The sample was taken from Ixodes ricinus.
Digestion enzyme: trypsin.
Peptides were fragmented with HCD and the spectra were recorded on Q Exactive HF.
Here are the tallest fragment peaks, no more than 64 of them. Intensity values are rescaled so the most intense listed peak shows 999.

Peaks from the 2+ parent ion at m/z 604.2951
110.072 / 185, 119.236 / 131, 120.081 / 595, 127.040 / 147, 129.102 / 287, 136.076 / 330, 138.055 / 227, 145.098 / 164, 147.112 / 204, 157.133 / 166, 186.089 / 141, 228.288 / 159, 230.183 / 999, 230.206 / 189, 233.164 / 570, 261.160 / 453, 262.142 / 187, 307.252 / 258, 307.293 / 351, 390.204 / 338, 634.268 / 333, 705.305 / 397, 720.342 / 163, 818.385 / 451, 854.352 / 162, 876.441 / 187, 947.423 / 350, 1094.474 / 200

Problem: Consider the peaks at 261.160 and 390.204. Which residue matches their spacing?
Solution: The residue matching the gap of 129.044 is glutamate (E), residue mass 129.043.

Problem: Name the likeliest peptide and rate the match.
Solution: IFEIAGGEEDK [secure, 99%]

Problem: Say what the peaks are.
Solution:
120.081: immonium F
129.102: y1-H2O
147.112: y1
186.089: int(AGG)
233.164: a2
261.160: b2
262.142: y2
390.204: b3
634.268: y6
705.305: y7
818.385: y8
947.423: y9

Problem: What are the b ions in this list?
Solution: b2 and b3.

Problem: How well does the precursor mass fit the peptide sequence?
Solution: Against the calculated m/z of 604.2957, the error is -1.0 ppm.